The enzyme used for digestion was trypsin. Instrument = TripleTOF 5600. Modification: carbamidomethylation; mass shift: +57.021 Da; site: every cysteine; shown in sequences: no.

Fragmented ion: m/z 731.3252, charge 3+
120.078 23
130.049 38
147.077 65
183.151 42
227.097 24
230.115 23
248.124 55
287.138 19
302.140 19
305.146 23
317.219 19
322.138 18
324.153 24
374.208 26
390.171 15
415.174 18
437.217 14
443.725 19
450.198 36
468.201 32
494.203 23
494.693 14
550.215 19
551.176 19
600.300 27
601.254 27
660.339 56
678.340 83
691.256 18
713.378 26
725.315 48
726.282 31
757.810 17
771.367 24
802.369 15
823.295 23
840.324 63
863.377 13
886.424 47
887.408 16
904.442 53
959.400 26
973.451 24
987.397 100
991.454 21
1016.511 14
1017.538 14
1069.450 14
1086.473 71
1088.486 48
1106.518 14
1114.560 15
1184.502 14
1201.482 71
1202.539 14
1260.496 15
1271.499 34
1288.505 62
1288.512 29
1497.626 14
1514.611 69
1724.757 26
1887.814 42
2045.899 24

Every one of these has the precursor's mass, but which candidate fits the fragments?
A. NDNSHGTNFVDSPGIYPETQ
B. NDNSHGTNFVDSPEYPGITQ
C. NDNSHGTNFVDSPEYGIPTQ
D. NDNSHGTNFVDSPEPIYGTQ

Answer: D (NDNSHGTNFVDSPEPIYGTQ).

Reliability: 99%
Labelled peaks: 120.08 -> imm(F); 130.05 -> y1-NH3; 147.08 -> y1; 230.12 -> y2-H2O; 248.12 -> y2; 287.14 -> y3-H2O; 305.15 -> y3; 322.14 -> int YGT; 324.15 -> int PEP; 374.21 -> int PIY; 450.20 -> y4-H2O; 468.20 -> y4; 494.20 -> b9^2; 551.18 -> b5-NH3; 600.30 -> int PEPIY; 601.25 -> b11^2; 660.34 -> y6-H2O; 678.34 -> y6; 725.32 -> p-H2O^3; 726.28 -> b7; 757.81 -> b14^2; 823.30 -> b8-NH3; 840.32 -> b8; 886.42 -> y8-H2O; 887.41 -> y8-NH3; 904.44 -> y8; 959.40 -> a9; 973.45 -> y9-H2O; 987.40 -> b9; 991.45 -> y9; 1069.45 -> b10-NH3; 1086.47 -> b10; 1088.49 -> y10-H2O; 1106.52 -> y10; 1201.48 -> b11; 1271.50 -> b12-NH3; 1288.51 -> b12; 1514.61 -> b14; 1724.76 -> b16; 1887.81 -> b17; 2045.90 -> b19